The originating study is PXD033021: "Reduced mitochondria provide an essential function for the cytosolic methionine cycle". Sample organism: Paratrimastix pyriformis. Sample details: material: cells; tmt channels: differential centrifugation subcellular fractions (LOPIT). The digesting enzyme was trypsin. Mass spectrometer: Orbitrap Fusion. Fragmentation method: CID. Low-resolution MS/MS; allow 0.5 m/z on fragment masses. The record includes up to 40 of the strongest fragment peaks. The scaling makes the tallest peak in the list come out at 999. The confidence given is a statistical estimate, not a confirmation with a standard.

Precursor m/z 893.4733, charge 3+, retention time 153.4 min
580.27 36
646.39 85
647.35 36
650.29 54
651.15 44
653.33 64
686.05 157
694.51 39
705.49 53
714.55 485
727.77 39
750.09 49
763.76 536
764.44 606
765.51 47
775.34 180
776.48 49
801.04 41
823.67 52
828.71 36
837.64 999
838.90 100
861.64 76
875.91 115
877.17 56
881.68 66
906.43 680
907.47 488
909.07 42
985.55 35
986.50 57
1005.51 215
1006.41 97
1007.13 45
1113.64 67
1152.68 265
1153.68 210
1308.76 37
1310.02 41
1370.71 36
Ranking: {"[TMT6plex]-GFLVEPIQGEAGVFVPDDGYLAR": "90%"}
Monoisotopic mass: 2677.3955 Da | Precursor mass error: +1.0 ppm | Intensity explained: 71% | Bonds covered: 8 of 22 | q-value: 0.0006 | Protein: Ornithine aminotransferase (PAPYR_2291, A0ABQ8URU6) | Organism: Paratrimastix pyriformis | Observed mass: 2677.398 Da | Termini: one end was not made by the enzyme | Stretches of unproven order: G1-V4, E5-I7, G9-A11, P16-R23
What each peak is: y8 = 906.43; y9 = 1005.51; y12 = 1308.76; b4 = 646.39; b7 = 985.55; b8 = 1113.64; b11 = 1370.71; b11++ = 686.05; b12++ = 714.55; b13++ = 763.76; b14++ = 837.64; b12-H2O++ = 705.49; b5 or y15-NH3++ = 775.34; y16-NH3++ or y16-H2O++ = 838.90; b9-H2O or y10 = 1152.68; b4 isotope = 647.35; y8 isotope = 907.47; y9 isotope = 1006.41